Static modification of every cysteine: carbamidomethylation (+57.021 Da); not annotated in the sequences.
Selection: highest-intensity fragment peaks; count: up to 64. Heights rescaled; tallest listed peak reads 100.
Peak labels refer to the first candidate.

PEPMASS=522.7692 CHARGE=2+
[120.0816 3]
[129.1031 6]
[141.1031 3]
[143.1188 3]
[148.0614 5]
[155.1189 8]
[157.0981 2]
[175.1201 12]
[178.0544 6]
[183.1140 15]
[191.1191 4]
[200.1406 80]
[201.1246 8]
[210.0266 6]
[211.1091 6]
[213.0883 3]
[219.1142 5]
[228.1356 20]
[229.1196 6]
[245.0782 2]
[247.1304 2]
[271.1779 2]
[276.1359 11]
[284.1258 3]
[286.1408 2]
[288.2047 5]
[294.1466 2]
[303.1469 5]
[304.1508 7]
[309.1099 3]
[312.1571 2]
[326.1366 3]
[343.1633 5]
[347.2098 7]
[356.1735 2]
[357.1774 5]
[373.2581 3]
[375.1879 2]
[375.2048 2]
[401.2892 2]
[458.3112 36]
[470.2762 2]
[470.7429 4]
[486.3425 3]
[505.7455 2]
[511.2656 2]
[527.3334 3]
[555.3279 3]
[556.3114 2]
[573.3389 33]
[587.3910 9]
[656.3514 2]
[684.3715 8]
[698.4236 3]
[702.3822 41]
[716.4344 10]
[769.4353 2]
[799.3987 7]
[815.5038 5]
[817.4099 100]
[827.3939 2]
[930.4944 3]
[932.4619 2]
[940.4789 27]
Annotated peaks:
| m/z | ion |
|---|---|
| 175.1201 | y_1 |
| 288.2047 | y_2 |
| 401.2892 | y_3 |
| 458.3112 | y_4 |
| 573.3389 | y_5 |
| 702.3822 | y_6 |
| 817.4099 | y_7 |
| 930.4944 | y_8 |
| 228.1356 | b_2 |
| 343.1633 | b_3 |
| 271.1779 | y_2-NH3 |
| 556.3114 | y_5-NH3 |
| 684.3715 | y_6-H2O |
| 799.3987 | y_7-H2O |
| 211.1091 | b_2-NH3 |
| 326.1366 | b_3-NH3 |
| 200.1406 | a_2 |
| 201.1246 | internal LD-CO |
| 229.1196 | internal LD |
| 245.0782 | internal DE |
| 286.1408 | internal N[Deamidated]GI |
Proposed peptide: NLDEN[Deamidated]GIIR
Confidence in the match: confident
Other candidates: none
Mods: deamidation on N5; Molecular formula: C43H73N13O17; Theoretical neutral mass: 1043.5247 Da; Mass error: -0.9 ppm; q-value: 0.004; From protein: DNA-directed RNA polymerase subunit beta (rpoB, Q1Q128); Location: 785-793; Protein's organism: Kuenenia stuttgartiensis; Measured neutral mass: 1043.524 Da

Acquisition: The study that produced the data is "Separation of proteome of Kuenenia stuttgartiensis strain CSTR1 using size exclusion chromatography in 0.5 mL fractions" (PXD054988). The biological source of the sample is Candidatus Kuenenia stuttgartensis. Protein cleavage by trypsin. Precursors were fragmented using HCD; instrument: Orbitrap Fusion.